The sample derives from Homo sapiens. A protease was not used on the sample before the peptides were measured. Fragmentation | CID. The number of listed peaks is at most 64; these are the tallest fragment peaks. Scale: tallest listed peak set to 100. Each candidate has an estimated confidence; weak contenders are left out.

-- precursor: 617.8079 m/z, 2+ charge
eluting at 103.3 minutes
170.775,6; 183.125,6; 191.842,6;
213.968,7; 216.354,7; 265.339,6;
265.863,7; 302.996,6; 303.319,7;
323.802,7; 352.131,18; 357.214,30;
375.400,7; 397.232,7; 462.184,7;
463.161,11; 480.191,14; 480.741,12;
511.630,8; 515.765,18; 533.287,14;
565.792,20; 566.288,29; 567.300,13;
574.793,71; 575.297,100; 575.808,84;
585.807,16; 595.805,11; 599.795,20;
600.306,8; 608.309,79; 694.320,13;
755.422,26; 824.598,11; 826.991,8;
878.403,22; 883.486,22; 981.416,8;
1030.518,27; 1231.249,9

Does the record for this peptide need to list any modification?
Yes, list oxidation on M9.

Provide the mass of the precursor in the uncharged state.
1233.601 Da, from (m/z − 1.00728) × 2.

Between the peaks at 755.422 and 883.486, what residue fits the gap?
Here the gap is 128.064, a match for glutamine (Q) with its residue mass of 128.059.

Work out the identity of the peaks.
352.131 y2 +M(ox)W
480.191 y3 +Q
694.320 y5 +TL
878.403 y7 +PS
357.214 b3 +KID
755.422 b7
883.486 b8 +Q
1030.518 b9 +M(ox)
515.765 b9++
463.161 y3-NH3
585.807 precursor-CH4SO++

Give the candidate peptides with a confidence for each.
KIDPSTLQM(ox)W, 0.99